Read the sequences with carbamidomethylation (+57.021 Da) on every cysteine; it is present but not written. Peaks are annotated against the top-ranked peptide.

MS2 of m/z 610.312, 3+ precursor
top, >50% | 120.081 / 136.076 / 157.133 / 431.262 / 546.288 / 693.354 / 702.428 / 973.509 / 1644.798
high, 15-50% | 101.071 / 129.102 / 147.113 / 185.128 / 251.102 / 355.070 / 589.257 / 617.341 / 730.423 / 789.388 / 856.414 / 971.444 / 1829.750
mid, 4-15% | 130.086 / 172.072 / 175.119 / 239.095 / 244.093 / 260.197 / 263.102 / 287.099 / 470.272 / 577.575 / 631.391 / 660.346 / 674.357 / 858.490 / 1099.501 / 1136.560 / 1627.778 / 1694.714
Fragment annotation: 101.071 is imm Q, 120.081 is imm F, 129.102 is y1-H2O, 130.086 is y1-NH3, 136.076 is imm Y, 147.113 is y1, 157.133 is a2, 172.072 is internal GN, 185.128 is b2, 244.093 is internal QD, 260.197 is y2, 263.102 is internal FD, 287.099 is internal DGN, 431.262 is y4, 470.272 is b4, 546.288 is y5, 617.341 is b5, 693.354 is y6, 702.428 is a6, 730.423 is b6, 856.414 is y7, 858.490 is b7, 971.444 is y8, 973.509 is b8, 1099.501 is y9, 1627.778 is y13-NH3, 1644.798 is y13
Proposed sequence: ALERFLQDYFDGNLK
Estimated probability: 99%
Not ruled out: none
Modifications: none
Matched intensity: 82%
Backbone bonds with an ion: 11 of 14
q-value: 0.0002
Order taken from the database: A1-L2, E3-R4, G12-N13

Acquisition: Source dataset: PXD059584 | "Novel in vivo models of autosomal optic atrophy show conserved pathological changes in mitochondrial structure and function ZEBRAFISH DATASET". organism=Danio rerio. Sample conditions: material: larval heads. Digestion enzyme: trypsin. Spectra were acquired on Q Exactive. Note that fragments of known charge are reported as if singly charged.